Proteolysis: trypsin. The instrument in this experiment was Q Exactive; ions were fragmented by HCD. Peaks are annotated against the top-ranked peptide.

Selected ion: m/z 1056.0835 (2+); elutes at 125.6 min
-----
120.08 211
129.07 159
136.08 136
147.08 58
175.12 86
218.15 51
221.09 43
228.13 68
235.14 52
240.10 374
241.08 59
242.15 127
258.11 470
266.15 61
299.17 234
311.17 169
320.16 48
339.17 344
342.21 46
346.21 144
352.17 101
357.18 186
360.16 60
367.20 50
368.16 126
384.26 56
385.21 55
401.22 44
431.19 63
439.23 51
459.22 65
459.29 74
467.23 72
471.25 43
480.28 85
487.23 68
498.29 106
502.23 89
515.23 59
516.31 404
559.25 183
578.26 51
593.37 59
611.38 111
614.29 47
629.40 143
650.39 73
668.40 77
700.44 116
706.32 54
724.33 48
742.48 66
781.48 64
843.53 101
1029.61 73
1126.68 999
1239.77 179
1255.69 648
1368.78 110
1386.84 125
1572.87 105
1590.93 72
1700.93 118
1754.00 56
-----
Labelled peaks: 218.15 y2 +AK | 346.21 y4 +GA | 459.29 y5 +I | 516.31 y6 +G | 629.40 y7 +I | 742.48 y8 +L | 843.53 y9 +T | 1126.68 y12 +PSV | 1239.77 y13 +I | 1386.84 y14 +F | 1590.93 y16 +GF | 1754.00 y17 +Y | 258.11 b2 +EQ | 357.18 b3 +V | 724.33 b6 +YGF | 611.38 y13-H2O 2+ | 240.10 b2-H2O | 241.08 b2-NH3 | 339.17 b3-H2O | 502.23 b4-H2O | 559.25 b5-H2O | 706.32 b6-H2O | 129.07 GA internal | 221.09 YG internal | 228.13 QV internal | 242.15 IGA internal | 299.17 GIGA internal | 320.16 VYG internal | 352.17 GFF internal | 368.16 YGF internal | 385.21 PSVT internal | 467.23 VYGF internal | 515.23 YGFF internal | 120.08 imm F | 136.08 imm Y
ID: EQVYGFFIPSVTLIGIGAAK at M+1
Confidence: 99%
Mods: none
Theoretical neutral mass: 2109.1510 Da
Share of listed intensity explained: 68%
Backbone bonds with an ion: 13 of 19
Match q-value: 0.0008
Observed mass: 2110.152 Da (M+1 peak)
Stretches of unproven order: E1-Q2, G5-F6, P9-V11, G17-A18, A19-K20